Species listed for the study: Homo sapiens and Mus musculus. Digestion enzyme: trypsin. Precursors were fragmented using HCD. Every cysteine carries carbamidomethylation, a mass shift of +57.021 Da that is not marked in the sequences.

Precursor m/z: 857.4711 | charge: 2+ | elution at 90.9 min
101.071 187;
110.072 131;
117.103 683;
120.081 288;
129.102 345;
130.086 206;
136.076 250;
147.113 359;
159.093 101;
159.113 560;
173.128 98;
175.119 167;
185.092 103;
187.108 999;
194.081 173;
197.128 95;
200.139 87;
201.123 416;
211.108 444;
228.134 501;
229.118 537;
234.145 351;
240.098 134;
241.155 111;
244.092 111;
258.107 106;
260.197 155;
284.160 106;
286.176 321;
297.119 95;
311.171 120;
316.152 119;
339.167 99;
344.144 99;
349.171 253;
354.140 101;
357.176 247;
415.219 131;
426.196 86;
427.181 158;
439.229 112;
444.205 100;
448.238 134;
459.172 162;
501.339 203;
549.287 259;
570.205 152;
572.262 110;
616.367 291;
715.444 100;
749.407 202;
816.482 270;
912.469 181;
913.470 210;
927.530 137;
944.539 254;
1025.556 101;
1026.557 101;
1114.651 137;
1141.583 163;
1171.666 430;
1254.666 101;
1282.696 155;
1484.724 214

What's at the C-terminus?
Lysine, symbol K.

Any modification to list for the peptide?
No modifications to list.

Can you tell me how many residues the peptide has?
Length: 16 residues.

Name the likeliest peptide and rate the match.
1) SVVEQGGIQTVDQLIK (confidence 99%)

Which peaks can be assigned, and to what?
147.11 → y1+
260.20 → y2+
501.34 → y4+
616.37 → y5+
816.48 → y7+
944.54 → y8+
1114.65 → y10+
1171.67 → y11+
187.11 → b2+
286.18 → b3+
415.22 → b4+
129.10 → y1-H2O+
130.09 → y1-NH3+
1282.70 → y12-NH3+
159.11 → a2+
228.13 → internal-GGI
316.15 → internal-TVD
339.17 → internal-VEQ-H2O
357.18 → internal-VEQ
444.21 → internal-QTVD
101.07 → imm(Q)

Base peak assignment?
Ion: b2+. m/z: 187.108. Corresponds to the first 2 residues (SV), charge 1+.